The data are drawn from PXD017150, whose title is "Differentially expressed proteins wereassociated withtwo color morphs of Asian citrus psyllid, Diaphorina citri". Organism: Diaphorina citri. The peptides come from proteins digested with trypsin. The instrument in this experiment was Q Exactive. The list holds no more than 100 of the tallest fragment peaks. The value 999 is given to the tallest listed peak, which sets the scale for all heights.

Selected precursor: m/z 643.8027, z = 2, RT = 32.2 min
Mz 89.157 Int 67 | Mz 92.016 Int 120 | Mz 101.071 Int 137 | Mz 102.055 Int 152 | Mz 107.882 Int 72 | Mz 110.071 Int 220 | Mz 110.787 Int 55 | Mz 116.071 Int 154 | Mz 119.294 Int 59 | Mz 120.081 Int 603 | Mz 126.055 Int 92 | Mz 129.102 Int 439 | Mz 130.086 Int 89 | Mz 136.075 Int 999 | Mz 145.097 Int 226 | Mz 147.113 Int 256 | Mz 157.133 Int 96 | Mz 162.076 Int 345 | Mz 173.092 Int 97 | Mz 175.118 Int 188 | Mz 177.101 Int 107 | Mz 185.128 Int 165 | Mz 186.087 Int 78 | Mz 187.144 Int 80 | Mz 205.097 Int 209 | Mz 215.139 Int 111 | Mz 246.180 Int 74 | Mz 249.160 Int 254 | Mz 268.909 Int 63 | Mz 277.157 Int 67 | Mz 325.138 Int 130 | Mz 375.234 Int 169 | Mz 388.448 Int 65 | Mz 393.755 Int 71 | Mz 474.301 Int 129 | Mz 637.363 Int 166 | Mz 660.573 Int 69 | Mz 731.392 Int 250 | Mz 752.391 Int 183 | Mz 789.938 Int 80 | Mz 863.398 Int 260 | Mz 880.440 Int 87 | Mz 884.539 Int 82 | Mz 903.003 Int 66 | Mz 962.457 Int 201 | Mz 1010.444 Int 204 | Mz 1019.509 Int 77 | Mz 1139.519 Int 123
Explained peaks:
- immonium Q, 101.071
- immonium F, 120.081
- immonium Y, 136.075
- y1, 175.118
- a2, 177.101
- b2, 205.097
- y3, 375.234
- y4, 474.301
- y5, 637.363
- y6, 752.391
- y7, 880.440
- y10, 1139.519
Proposed peptides:
1. FGSDQDYVTVR, probability 99%
Modifications: none | Calculated monoisotopic mass: 1285.5939 Da | Precursor error: -2.4 ppm | Intensity explained: 38% | Backbone bonds with an ion: 8 of 10 | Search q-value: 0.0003 | Protein match: Uncharacterized protein LOC103507566 (LOC103507566, A0A3Q0IPN2) | Species: Diaphorina citri | Observed mass: 1285.591 Da | Order taken from the database: S3-D4, T9-V10